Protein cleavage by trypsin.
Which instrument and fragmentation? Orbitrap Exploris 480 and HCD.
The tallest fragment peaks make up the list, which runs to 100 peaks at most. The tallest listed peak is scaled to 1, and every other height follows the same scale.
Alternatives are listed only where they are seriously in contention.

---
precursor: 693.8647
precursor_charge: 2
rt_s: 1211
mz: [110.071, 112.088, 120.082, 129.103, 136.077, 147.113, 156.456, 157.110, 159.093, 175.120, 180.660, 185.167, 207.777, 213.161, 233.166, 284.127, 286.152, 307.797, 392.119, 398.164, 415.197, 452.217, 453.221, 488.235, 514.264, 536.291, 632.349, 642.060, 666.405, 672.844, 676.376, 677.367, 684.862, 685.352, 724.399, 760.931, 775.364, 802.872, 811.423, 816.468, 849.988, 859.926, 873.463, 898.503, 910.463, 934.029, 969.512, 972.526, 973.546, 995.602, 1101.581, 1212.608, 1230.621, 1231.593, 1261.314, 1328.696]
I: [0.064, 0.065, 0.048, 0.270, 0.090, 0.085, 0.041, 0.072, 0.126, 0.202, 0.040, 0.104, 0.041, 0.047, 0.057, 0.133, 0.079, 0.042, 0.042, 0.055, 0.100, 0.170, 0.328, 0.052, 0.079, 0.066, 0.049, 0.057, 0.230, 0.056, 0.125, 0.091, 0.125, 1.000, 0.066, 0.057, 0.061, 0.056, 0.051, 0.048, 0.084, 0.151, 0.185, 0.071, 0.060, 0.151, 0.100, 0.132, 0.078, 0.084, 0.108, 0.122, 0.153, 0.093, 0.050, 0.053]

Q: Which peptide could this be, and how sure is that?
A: REEVPLSASWGR
Chance of being right: 99%
Alternative assignments: n/a

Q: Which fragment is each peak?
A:
imm. R-NH3: 112.088
y1-H2O+: 157.110
imm. W: 159.093
y1+: 175.120
b2+: 286.152
b3-NH3+: 398.164
b3+: 415.197
y4-NH3+: 488.235
b4+: 514.264
precursor-H2O++: 684.862
precursor-NH3++: 685.352
b6+: 724.399
b7+: 811.423
y8+: 873.463
b9+: 969.512
y9+: 972.526
y10+: 1101.581
b11+: 1212.608
y11+: 1230.621

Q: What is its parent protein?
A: Molybdopterin molybdenumtransferase (DEACI_1416, A0A8S0W2W8), residues 31 to 42.

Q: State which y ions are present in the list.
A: y1, y8, y9, y10 and y11.